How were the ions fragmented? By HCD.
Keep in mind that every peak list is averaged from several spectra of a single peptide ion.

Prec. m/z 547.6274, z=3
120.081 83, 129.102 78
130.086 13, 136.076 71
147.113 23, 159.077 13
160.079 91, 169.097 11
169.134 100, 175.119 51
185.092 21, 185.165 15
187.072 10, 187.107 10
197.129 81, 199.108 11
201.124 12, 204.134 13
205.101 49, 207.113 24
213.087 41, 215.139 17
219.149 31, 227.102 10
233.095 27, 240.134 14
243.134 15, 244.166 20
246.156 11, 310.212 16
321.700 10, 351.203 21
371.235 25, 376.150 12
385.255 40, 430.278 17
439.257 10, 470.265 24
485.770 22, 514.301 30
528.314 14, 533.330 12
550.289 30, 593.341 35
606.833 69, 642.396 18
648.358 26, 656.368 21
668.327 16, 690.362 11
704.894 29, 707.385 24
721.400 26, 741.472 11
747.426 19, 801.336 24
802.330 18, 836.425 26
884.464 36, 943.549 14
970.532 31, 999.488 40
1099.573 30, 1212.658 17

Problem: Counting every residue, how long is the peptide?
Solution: Its length is 15 residues.

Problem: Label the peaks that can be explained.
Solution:
175.119	y1 +R
385.255	y3 +PL
514.301	y4 +E
642.396	y5 +K
321.700	y5(2+)
371.235	y6(2+) +V
970.532	y9 +GGD
485.770	y9(2+)
1099.573	y10 +E
550.289	y10(2+)
1212.658	y11 +I
606.833	y11(2+)
656.368	y12(2+) +V
704.894	y13(2+) +P
470.265	y13(3+)
233.095	b2 +MT
999.488	b10
205.101	a2
310.212	PVI internal
439.257	PVIE internal

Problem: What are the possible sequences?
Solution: MTPVIEGGDVKEPLR
Match probability: 0.99
Next best: none close